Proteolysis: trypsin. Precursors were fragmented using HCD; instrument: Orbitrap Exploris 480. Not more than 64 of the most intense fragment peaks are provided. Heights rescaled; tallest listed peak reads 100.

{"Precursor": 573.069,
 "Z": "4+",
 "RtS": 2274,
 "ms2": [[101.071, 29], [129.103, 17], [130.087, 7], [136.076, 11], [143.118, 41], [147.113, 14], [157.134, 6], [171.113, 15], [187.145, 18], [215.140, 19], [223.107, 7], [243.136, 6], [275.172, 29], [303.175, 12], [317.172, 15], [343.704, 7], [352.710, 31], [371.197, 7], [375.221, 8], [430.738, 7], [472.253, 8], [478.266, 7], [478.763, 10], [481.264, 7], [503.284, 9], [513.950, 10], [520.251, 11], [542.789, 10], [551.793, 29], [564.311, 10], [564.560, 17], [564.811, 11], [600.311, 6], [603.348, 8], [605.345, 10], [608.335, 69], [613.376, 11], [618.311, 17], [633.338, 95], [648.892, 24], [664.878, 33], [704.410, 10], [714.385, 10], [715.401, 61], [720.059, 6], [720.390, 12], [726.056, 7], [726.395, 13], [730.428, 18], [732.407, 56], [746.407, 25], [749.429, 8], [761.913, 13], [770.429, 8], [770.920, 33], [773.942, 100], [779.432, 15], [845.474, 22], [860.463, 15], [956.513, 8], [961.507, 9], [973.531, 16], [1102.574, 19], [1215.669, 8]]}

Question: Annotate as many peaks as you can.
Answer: y1 +K = 147.11; y3 +GA = 275.17; y5 +LD = 503.28; y6 +D = 618.31; y7 +K = 746.41; y8 +V = 845.47; y9 +Q = 973.53; y10 +E = 1102.57; y10^2 = 551.79; y11 +L = 1215.67; y11^2 = 608.34; y12^2 +L = 664.88; y13^2 +T = 715.40; y14^2 +Q = 779.43; y19^3 = 726.06; b5 = 633.34; b5^2 = 317.17; b6 +V = 732.41; b7 +Q = 860.46; b7^2 = 430.74; b8 +T = 961.51; b8^2 = 481.26; y1-H2O = 129.10; y1-NH3 = 130.09; y9-NH3 = 956.51; y9-H2O^2 = 478.27; y9-NH3^2 = 478.76; y10-H2O^2 = 542.79; y14-H2O^2 = 770.43; y14-NH3^2 = 770.92; b8-H2O^2 = 472.25; a2 = 157.13; a5 = 605.35; a6 = 704.41; int(TL-CO) = 187.15; int(TL) = 215.14; int(LE) = 243.14; int(LEQ) = 371.20; int(ARYE) = 520.25; Q immonium = 101.07; Y immonium = 136.08; y19^3 iso1 = 726.40

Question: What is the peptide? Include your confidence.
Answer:
- LARYEVQTLLEQVKDLDGAK (confidence 0.99)